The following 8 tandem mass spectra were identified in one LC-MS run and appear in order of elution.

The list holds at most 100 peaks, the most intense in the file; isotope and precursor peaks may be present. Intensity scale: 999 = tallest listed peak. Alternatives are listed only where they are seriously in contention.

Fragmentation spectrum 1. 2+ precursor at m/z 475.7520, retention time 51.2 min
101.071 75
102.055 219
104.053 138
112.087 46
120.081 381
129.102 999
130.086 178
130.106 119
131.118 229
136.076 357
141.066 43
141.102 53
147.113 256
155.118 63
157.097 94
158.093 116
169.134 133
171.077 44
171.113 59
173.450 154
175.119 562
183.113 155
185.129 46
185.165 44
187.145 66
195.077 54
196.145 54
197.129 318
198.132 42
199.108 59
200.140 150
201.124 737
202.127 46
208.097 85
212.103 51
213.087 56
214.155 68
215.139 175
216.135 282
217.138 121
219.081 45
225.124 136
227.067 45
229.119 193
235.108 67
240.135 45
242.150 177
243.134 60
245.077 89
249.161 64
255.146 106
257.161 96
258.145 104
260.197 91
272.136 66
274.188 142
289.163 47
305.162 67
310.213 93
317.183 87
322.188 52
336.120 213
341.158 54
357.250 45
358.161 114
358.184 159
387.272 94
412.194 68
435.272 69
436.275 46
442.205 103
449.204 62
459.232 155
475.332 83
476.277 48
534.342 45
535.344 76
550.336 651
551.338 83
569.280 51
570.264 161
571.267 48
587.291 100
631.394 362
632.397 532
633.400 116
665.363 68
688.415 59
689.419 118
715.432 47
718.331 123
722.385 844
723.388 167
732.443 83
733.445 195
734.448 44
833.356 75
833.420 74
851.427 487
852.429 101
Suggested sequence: VEGDYIVR (prob. 0.99)
PTMs: none; Calculated mass: 949.4869 Da; Precursor mass error: +2.7 ppm; Explained intensity: 37%; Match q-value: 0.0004
Peak assignments:
- 722.385: y6
- 201.124: a2
- 550.336: y4
- 175.119: y1
- 851.427: y7
- 136.076: imm(Y)
- 102.055: imm(E)
- 336.120: internal GDY
- 229.119: b2
- 723.388: y6 isotope
- 274.188: y2
- 158.093: y1-NH3
- 258.145: a3
- 852.429: y7 isotope
- 257.161: y2-NH3
- 387.272: y3
- 551.338: y4 isotope
- 833.420: y7-H2O
- 665.363: y5
- 449.204: internal GDYI
- 112.087: imm(R-NH3)
- 202.127: a2 isotope
Probably co-isolated: SKTPVIFR/2 at m/z 474.29, with b2 216.135, b3 317.183, y2 322.188, y3 435.272, y4 534.342, y5 631.394, y6 732.443

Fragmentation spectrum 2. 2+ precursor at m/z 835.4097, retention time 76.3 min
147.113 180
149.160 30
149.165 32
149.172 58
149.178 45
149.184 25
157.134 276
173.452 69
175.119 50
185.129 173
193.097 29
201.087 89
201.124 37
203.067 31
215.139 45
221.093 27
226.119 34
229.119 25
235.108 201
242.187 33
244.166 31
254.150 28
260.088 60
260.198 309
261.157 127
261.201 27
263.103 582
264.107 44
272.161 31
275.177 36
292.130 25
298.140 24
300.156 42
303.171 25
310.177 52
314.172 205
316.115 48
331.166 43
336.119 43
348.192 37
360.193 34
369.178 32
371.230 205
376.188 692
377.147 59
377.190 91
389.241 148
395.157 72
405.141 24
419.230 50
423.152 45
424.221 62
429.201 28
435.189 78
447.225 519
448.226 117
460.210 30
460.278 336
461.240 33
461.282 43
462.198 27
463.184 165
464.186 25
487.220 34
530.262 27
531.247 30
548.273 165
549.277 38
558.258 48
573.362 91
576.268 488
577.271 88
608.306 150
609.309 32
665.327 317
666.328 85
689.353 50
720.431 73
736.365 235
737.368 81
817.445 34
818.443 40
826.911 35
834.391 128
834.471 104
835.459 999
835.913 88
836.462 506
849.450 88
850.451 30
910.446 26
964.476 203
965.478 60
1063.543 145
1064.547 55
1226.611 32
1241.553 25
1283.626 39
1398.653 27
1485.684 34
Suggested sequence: ALSDGYVDIAGPSYNK (prob. 0.99)
PTMs: none; Calculated mass: 1668.7995 Da; Precursor mass error: +3.2 ppm; Explained intensity: 26%; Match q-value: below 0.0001
Peak assignments:
- 665.327: y6
- 157.134: a2
- 736.365: y7
- 964.476: y9
- 147.113: y1
- 185.129: b2
- 608.306: y5
- 1063.543: y10
- 261.157: y2
- 849.450: y8
- 666.328: y6 isotope
- 737.368: y7 isotope
- 435.189: internal DGYV
- 424.221: y3
- 260.088: internal SDG
- 965.478: y9 isotope
- 1064.547: y10 isotope
- 423.152: internal SDGY
- 336.119: internal DGY
- 300.156: internal DIA
- 1283.626: y12
- 226.119: internal AGP
- 1485.684: y14
- 369.178: b4-H2O
- 1226.611: y11
- 609.309: y5 isotope
- 244.166: a3
- 272.161: b3
- 850.451: y8 isotope
- 254.150: b3-H2O
- 462.198: internal PSYN
- 1398.653: y13

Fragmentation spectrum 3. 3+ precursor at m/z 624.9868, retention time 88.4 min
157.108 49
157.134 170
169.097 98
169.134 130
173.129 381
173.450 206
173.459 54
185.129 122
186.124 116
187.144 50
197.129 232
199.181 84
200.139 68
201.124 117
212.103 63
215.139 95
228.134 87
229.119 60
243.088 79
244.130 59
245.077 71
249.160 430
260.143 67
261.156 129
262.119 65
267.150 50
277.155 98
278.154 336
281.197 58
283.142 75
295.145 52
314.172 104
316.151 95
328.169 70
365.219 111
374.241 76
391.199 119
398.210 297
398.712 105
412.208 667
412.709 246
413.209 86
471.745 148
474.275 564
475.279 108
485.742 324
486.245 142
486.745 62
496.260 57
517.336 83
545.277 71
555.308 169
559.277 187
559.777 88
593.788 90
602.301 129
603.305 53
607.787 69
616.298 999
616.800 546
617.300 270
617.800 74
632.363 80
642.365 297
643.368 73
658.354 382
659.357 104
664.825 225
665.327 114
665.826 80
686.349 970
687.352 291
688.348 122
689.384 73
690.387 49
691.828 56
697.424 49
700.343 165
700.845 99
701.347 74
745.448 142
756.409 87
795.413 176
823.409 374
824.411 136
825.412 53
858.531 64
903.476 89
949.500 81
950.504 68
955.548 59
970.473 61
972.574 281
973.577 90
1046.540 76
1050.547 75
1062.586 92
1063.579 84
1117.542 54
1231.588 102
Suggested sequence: RPMIGMHFFNPAPVMK (prob. 0.99)
PTMs: none; Calculated mass: 1871.9361 Da; Precursor mass error: +1.3 ppm; Explained intensity: 65%; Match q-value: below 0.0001
Peak assignments:
- 616.298: b10 2+
- 686.349: b6
- 412.208: b7 2+
- 474.275: y4
- 616.800: b10 2+ isotope
- 658.354: a6
- 823.409: b7
- 278.154: y2
- 485.742: b8 2+
- 642.365: y6
- 687.352: b6 isotope
- 617.300: b10 2+ 2nd isotope
- 412.709: b7 2+ isotope
- 197.129: internal PV
- 664.825: b11 2+
- 559.277: b9 2+
- 795.413: a7
- 555.308: b5
- 700.343: b12 2+
- 486.245: b8 2+ isotope
- 824.411: b7 isotope
- 169.134: internal PV-CO
- 665.327: b11 2+ isotope
- 365.219: internal PAPV
- 475.279: y4 isotope
- 659.357: a6 isotope
- 1231.588: b10
- 700.845: b12 2+ isotope
- 169.097: internal PA
- 903.476: y8
- 559.777: b9 2+ isotope
- 756.409: y7
- 413.209: b7 2+ 2nd isotope
- 665.826: b11 2+ 2nd isotope
- 1050.547: y9
- 283.142: internal NPA
- 701.347: b12 2+ 2nd isotope
- 617.800: b10 2+ 3rd isotope
- 643.368: y6 isotope
- 328.169: internal PVM
- 607.787: b10-NH3 2+
- 260.143: y2-H2O
- 262.119: internal FN
- 212.103: internal NP
- 486.745: b8 2+ 2nd isotope
- 970.473: b8
- 496.260: internal PAPVM
- 691.828: b12-NH3 2+
- 1117.542: b9
- 825.412: b7 2nd isotope
- 295.145: internal FF
- 267.150: internal FF-CO

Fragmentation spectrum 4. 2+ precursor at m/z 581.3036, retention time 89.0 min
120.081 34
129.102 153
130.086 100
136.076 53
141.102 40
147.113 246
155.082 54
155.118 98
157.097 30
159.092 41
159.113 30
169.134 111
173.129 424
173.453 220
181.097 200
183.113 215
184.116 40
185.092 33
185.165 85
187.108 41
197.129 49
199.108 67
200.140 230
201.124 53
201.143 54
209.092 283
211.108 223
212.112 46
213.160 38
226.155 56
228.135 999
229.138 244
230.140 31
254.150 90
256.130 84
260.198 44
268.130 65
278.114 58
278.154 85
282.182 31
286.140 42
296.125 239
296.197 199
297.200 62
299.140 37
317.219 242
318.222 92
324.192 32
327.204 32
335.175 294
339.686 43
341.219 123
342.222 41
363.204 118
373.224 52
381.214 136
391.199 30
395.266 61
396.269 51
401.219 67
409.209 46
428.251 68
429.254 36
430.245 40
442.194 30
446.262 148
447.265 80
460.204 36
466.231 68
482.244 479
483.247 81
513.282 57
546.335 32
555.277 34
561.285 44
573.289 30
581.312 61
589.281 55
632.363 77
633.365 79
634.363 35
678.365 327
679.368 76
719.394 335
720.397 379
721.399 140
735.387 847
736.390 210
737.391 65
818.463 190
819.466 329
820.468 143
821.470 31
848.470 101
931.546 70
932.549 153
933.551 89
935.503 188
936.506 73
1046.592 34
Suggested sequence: EPSLGPVFGMK (prob. 0.99)
PTMs: none; Calculated mass: 1160.5900 Da; Precursor mass error: +2.3 ppm; Explained intensity: 35%; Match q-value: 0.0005
Peak assignments:
- 735.387: y7
- 482.244: y4
- 678.365: y6
- 335.175: y3
- 209.092: b2-H2O
- 147.113: y1
- 296.125: b3-H2O
- 736.390: y7 isotope
- 935.503: y9
- 129.102: y1-H2O
- 848.470: y8
- 130.086: y1-NH3
- 254.150: internal GPV
- 278.154: y2
- 483.247: y4 isotope
- 679.368: y6 isotope
- 936.506: y9 isotope
- 466.231: b5-H2O
- 401.219: internal GPVF
- 199.108: a2
- 737.391: y7 2nd isotope
- 409.209: b4-H2O
- 339.686: y6 2+
- 286.140: a3
- 120.081: imm(F)
Probably co-isolated: LNIVSSVEGLK/2 at m/z 579.84, with b2 228.135, y2 260.198, y3 317.219, b3 341.219, y4 446.262, y6 632.363, y7 719.394, y8 818.463, y9 931.546

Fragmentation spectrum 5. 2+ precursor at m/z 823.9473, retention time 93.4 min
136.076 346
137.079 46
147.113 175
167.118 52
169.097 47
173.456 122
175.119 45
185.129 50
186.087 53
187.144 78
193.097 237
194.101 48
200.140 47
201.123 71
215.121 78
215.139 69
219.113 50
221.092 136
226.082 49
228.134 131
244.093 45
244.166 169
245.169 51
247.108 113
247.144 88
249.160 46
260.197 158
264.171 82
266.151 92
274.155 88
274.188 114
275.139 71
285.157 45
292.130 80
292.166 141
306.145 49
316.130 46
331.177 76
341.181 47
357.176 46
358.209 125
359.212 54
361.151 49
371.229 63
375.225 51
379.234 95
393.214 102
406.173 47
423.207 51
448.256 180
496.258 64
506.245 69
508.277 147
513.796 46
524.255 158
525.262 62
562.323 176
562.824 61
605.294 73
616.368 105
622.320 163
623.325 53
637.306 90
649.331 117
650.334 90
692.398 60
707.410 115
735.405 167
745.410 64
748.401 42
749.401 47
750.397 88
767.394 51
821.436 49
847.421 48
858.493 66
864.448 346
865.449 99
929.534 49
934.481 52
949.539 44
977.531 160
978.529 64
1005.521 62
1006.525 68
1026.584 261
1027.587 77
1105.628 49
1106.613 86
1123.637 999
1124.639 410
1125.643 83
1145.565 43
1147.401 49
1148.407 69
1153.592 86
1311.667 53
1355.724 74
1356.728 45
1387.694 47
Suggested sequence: KYTMPPALENLEIK (prob. 0.99)
PTMs: none; Calculated mass: 1645.8749 Da; Precursor mass error: +3.1 ppm; Explained intensity: 49%; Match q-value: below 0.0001
Peak assignments:
- 1123.637: y10
- 1124.639: y10 isotope
- 136.076: imm(Y)
- 1026.584: y9
- 562.323: y10 2+
- 147.113: y1
- 622.320: internal PPALEN
- 260.197: y2
- 524.255: b4
- 508.277: internal PPALE
- 292.166: b2
- 616.368: y5
- 393.214: b3
- 379.234: internal PPAL
- 266.151: internal PPA
- 274.155: b2-H2O
- 1106.613: y10-NH3
- 1125.643: y10 2nd isotope
- 264.171: a2
- 1027.587: y9 isotope
- 1355.724: y12
- 275.139: b2-NH3
- 506.245: b4-H2O
- 858.493: y7
- 496.258: a4
- 745.410: y6
- 371.229: y3-H2O
- 525.262: b4 isotope
- 562.824: y10 2+ isotope
- 623.325: internal PPALEN isotope
- 1105.628: y10-H2O
- 929.534: y8
- 1387.694: b12
- 357.176: internal LEN
- 513.796: y9 2+
- 137.079: imm(Y) isotope
- 1356.728: y12 isotope
- 1145.565: b10

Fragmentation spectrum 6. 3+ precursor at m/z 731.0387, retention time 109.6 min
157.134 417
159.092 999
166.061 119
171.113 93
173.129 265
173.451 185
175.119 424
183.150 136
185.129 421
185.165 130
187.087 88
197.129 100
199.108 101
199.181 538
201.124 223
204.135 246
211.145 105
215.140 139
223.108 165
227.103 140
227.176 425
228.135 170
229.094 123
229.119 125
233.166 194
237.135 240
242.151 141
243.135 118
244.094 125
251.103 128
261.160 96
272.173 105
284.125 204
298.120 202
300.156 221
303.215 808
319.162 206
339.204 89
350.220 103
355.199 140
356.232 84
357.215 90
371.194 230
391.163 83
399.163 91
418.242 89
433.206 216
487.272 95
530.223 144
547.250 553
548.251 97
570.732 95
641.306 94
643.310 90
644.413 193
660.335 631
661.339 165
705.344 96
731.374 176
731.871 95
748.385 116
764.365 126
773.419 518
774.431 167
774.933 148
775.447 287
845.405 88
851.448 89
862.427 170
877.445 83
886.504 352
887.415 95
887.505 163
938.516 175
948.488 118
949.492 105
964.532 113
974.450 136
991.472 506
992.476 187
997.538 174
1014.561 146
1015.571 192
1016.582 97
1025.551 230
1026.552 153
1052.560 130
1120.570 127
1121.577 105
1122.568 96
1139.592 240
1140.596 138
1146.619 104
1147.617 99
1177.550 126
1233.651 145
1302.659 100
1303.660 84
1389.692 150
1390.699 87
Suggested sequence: KINMFNNEWQLLLNNDGK (prob. 0.99)
PTMs: none; Calculated mass: 2190.0892 Da; Precursor mass error: +2.3 ppm; Explained intensity: 33%; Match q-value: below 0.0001
Peak assignments:
- 159.092: imm(W)
- 660.335: y6
- 547.250: y5
- 773.419: y7
- 991.472: b8
- 886.504: y8
- 204.135: y2
- 433.206: y4
- 319.162: y3
- 992.476: b8 isotope
- 997.538: y9-NH3
- 862.427: b7
- 661.339: y6 isotope
- 887.505: y8 isotope
- 1014.561: y9
- 530.223: y5-NH3
- 974.450: b8-NH3
- 1177.550: b9
- 748.385: b6
- 548.251: y5 isotope
- 487.272: b4
- 643.310: y6-NH3
- 339.204: b3-NH3
- 845.405: b7-NH3
- 356.232: b3

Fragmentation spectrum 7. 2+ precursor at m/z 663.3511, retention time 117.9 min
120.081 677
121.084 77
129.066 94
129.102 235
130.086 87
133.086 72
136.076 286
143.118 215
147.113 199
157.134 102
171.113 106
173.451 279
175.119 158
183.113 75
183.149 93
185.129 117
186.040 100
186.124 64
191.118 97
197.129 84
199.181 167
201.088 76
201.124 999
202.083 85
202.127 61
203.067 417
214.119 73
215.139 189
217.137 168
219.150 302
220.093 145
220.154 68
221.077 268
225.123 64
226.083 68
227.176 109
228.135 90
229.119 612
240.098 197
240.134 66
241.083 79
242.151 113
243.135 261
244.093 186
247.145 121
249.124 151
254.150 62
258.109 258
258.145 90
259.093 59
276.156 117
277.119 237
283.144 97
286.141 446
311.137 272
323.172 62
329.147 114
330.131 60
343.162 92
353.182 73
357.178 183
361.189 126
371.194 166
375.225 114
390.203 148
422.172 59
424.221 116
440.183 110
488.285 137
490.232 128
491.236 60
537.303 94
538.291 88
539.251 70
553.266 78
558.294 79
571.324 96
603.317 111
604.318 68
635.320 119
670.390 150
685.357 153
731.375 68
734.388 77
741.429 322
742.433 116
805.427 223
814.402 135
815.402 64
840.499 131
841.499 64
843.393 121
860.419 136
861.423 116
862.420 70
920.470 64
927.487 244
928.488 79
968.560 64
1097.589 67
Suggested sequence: DLGILEFYVEK (prob. 0.99)
PTMs: none; Calculated mass: 1324.6915 Da; Precursor mass error: -2.9 ppm; Explained intensity: 35%; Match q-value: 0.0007
Peak assignments:
- 201.124: a2
- 120.081: imm(F)
- 229.119: b2
- 286.141: b3
- 136.076: imm(Y)
- 927.487: y7
- 129.102: y1-H2O
- 147.113: y1
- 685.357: y5
- 390.203: internal LEF
- 814.402: y6
- 276.156: y2
- 375.225: y3
- 440.183: internal EFY
- 258.145: a3
- 538.291: y4
- 130.086: y1-NH3
- 928.488: y7 isotope
- 553.266: internal LEFY
- 121.084: imm(F) isotope
- 539.251: internal EFYV
- 1097.589: y9
- 815.402: y6 isotope
- 202.127: a2 isotope
- 422.172: internal EFY-H2O
Probably co-isolated: EQAIIAEEAGAVAVM(ox)ALER/3 at m/z 663.01, with y1 175.119, b2 258.109, b3 329.147, y4 488.285, y5 635.320, y6 734.388, y7 805.427

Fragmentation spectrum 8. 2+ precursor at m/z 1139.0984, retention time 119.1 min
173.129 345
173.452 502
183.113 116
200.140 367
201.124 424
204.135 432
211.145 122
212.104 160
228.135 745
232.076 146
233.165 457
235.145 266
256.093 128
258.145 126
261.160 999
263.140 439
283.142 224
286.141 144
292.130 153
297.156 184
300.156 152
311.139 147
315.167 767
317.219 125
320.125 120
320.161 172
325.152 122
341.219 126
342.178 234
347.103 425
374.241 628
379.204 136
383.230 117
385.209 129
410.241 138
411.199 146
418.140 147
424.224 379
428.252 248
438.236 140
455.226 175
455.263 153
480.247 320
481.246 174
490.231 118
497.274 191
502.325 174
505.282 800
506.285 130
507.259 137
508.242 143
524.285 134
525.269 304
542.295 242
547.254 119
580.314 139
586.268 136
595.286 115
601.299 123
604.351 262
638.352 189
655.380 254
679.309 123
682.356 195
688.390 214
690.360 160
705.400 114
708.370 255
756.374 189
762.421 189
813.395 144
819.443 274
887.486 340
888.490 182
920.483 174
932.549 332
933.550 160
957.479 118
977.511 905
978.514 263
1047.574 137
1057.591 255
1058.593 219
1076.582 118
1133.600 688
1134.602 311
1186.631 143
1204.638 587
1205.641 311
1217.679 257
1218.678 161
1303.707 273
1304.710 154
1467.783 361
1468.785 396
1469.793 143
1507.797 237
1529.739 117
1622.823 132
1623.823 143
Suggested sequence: SLNLNIDGFVAGVGTGGTVMGIGK (prob. 0.99)
PTMs: none; Calculated mass: 2276.1835 Da; Precursor mass error: -0.5 ppm; Explained intensity: 51%; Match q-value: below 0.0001
Peak assignments:
- 977.511: y11
- 505.282: y5
- 315.167: b3
- 228.135: internal LN
- 1133.600: y13
- 374.241: y4
- 1204.638: y14
- 204.135: y2
- 201.124: b2
- 200.140: internal LN-CO
- 173.129: a2
- 1205.641: y14 isotope
- 1134.602: y13 isotope
- 525.269: b5-NH3
- 819.443: y9
- 1303.707: y15
- 978.514: y11 isotope
- 604.351: y6
- 655.380: b6
- 428.252: b4
- 542.295: b5
- 1507.797: y17
- 342.178: internal NLN
- 638.352: b6-NH3
- 762.421: y8
- 297.156: b3-H2O
- 920.483: y10
- 1304.710: y15 isotope
- 455.263: internal LNLN
- 286.141: internal IDG
- 1623.823: y18 isotope
- 1186.631: y14-H2O
- 410.241: b4-H2O
- 524.285: b5-H2O
- 1622.823: y18
- 506.285: y5 isotope
- 258.145: internal VGT
- 341.219: internal LNL
- 317.219: y3
- 320.125: internal DGF
- 957.479: b9-NH3
- 1076.582: y12
- 183.113: b2-H2O
- 705.400: y7

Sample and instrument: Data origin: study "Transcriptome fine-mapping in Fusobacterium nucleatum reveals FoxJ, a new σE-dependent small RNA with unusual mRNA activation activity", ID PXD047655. The biological source of the sample is Fusobacterium nucleatum subsp. nucleatum ATCC 23726. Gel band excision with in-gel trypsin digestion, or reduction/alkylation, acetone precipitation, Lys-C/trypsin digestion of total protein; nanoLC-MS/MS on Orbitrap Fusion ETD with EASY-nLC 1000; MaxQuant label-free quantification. The sample: strain: ATCC 23726; material: cells; genome: NZ_CP028109.1. Proteolysis: trypsin. Acquisition: HCD on Orbitrap Fusion.